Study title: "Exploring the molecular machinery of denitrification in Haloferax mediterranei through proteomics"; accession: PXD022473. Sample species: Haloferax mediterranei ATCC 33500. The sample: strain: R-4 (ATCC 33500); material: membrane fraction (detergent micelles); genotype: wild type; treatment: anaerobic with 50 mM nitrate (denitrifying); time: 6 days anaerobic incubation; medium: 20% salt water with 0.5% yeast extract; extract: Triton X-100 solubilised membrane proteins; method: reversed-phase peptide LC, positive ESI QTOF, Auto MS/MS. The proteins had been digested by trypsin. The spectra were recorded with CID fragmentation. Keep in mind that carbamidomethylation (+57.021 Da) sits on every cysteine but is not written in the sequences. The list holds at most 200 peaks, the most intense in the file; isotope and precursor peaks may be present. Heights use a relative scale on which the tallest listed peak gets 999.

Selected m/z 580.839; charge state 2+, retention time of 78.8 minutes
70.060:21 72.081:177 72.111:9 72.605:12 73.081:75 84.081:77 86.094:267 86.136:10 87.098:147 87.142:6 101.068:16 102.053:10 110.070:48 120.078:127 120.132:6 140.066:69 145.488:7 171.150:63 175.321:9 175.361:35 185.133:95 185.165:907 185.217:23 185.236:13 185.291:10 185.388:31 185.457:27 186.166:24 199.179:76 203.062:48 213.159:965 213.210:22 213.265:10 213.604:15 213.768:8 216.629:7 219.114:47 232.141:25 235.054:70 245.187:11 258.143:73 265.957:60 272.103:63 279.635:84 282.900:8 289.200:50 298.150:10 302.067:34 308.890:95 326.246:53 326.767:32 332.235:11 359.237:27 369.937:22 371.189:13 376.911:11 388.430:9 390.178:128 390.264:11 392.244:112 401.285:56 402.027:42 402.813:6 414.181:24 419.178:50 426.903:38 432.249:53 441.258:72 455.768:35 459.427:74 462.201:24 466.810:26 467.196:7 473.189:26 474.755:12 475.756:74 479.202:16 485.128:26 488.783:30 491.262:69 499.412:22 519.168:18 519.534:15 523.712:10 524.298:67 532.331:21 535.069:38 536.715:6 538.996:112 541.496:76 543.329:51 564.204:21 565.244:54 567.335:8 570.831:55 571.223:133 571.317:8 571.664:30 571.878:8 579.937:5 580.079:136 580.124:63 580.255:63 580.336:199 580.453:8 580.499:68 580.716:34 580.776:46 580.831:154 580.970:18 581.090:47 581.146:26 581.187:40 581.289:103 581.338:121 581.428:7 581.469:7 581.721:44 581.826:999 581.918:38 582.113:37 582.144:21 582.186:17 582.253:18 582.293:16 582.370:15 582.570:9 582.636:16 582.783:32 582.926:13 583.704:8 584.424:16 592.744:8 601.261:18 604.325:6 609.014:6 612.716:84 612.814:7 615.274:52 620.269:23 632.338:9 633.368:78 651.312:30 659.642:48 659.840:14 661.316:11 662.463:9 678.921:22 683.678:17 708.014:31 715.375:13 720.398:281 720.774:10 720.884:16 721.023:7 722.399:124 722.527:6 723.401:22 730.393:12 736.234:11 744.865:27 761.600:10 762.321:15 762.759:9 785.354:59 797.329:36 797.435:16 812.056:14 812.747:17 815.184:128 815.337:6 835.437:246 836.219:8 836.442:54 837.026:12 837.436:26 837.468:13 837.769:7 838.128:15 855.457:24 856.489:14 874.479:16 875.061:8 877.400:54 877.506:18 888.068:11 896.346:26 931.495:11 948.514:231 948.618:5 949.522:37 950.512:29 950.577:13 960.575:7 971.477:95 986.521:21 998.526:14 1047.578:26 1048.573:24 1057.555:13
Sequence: LVIDSTMLLR
P(correct): 99%
PTMs: none
Monoisotopic mass: 1159.6635 Da
Matched intensity: 32%
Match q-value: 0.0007
Measured neutral mass: 1159.663 Da
Matched peaks:
* 72.08 = imm V
* 86.09 = imm L/I
* 185.17 = a2
* 213.16 = b2
* 326.25 = b3
* 401.29 = y3
* 474.76 = y8^2
* 524.30 = y9^2
* 532.33 = y4
* 633.37 = y5
* 720.40 = y6
* 835.44 = y7
* 836.44 = y7 iso1
* 855.46 = b8-H2O
* 931.50 = y8-NH3
* 948.51 = y8
* 949.52 = y8 iso1
* 1047.58 = y9
* 1048.57 = y9 iso1